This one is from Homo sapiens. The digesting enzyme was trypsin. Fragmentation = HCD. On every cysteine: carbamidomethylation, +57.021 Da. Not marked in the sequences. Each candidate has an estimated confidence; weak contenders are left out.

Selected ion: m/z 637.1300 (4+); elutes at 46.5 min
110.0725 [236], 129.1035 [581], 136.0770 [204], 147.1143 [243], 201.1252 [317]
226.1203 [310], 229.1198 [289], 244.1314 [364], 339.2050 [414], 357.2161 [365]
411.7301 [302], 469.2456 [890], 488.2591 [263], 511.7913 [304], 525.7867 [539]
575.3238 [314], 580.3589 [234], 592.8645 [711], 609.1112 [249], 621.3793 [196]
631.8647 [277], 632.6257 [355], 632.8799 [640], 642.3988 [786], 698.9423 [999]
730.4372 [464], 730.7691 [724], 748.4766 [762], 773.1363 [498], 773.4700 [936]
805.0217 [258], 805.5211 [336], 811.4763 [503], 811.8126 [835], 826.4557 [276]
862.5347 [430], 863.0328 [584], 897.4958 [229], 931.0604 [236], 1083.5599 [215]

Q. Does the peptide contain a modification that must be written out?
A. No, there is none to report.

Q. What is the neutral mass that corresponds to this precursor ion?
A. 2544.491 Da [(m/z − 1.00728) × 4].

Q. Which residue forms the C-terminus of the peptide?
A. K (lysine).

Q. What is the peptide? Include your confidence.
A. LDKSQIHDIVLVGGSTRIPKIQK (0.99)

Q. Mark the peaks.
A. 147.11: y1 | 592.86: y11++ | 642.40: y12++ | 698.94: y13++ | 748.48: y14++ | 805.02: y15++ | 862.53: y16++ | 931.06: y17++ | 730.44: y20+++ | 773.14: y21+++ | 811.48: y22+++ | 229.12: b2 | 357.22: b3 | 411.73: b7++ | 469.25: b8++ | 525.79: b9++ | 575.32: b10++ | 631.86: b11++ | 129.10: y1-H2O | 339.21: b3-H2O | 201.13: a2 | 632.63: parent-H2O++++ | 632.88: parent-NH3++++ | 244.13: int(DK) | 110.07: imm. H | 730.77: y20+++ isotope | 773.47: y21+++ isotope | 805.52: y15++ isotope | 811.81: y22+++ isotope | 863.03: y16++ isotope

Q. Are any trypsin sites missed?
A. 3 in total, after K3, R17 and K20.

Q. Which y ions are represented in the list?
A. y1, y11, y12, y13, y14, y15, y16, y17, y20, y21 and y22.